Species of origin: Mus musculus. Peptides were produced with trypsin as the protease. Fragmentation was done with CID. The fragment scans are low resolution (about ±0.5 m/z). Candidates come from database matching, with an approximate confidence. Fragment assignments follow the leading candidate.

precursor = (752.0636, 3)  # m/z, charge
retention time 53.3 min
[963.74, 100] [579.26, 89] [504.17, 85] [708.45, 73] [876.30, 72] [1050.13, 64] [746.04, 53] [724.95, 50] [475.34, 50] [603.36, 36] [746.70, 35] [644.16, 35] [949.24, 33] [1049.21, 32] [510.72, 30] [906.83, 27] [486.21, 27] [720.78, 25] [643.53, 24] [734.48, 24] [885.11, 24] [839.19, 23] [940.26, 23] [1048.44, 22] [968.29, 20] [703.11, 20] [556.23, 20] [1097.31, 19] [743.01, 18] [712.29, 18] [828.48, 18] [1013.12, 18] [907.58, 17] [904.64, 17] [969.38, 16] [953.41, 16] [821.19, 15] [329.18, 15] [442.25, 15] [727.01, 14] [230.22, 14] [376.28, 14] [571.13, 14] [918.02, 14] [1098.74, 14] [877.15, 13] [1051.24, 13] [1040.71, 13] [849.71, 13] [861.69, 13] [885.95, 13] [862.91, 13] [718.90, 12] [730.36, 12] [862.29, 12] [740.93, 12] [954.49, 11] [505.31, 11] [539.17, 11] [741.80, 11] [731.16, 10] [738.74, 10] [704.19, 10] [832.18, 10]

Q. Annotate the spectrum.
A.
329.18: b1
442.25: b2
556.23: b4
579.26: y10²⁺
644.16: y11²⁺
708.45: y12²⁺
712.29: b12²⁺
746.04: parent-H2O³⁺
906.83: y17²⁺
918.02: b15²⁺
953.41: b16²⁺
963.74: y18²⁺
1040.71: b18²⁺

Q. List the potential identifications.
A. (tmt)-VLGGPGEEEGIRQPWASSR
Confidence in the match: confident

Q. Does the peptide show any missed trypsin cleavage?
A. 1 found, after R12.

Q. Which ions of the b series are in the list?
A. b1, b2, b4, b12, b15, b16 and b18.

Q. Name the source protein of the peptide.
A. Nck-associated protein 5-like (Nckap5l, Q6GQX2), residues 256 to 274.